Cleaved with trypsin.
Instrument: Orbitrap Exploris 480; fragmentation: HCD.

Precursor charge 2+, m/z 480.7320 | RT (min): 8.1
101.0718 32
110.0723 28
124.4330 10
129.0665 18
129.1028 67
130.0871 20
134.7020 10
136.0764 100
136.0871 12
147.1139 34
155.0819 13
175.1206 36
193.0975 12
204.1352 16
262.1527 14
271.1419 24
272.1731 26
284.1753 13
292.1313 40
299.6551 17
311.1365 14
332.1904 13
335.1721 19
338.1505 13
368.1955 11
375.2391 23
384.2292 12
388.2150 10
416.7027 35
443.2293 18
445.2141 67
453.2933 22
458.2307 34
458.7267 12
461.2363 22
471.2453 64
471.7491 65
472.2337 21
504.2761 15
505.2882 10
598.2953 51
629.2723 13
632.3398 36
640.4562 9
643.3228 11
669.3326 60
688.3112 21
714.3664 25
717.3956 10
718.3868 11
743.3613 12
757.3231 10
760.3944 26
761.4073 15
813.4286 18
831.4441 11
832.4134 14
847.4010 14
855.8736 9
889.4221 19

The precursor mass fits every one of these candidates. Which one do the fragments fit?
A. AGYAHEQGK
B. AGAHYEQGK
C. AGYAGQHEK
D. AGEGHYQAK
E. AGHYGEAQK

Pick A, AGYAHEQGK.

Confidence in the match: secure
Fragment annotation: a2 101.0718, immonium H 110.0723, b2 129.0665, y1-H2O 129.1028, y1-NH3 130.0871, immonium Y 136.0764, y1 147.1139, y2 204.1352, b3 292.1313, y5^2 299.6551, y3 332.1904, y6^2 335.1721, AHE internal 338.1505, y7^2 416.7027, y4-H2O 443.2293, y8^2 445.2141, y4 461.2363, y5 598.2953, b6 629.2723, y6 669.3326, b7 757.3231, y8 889.4221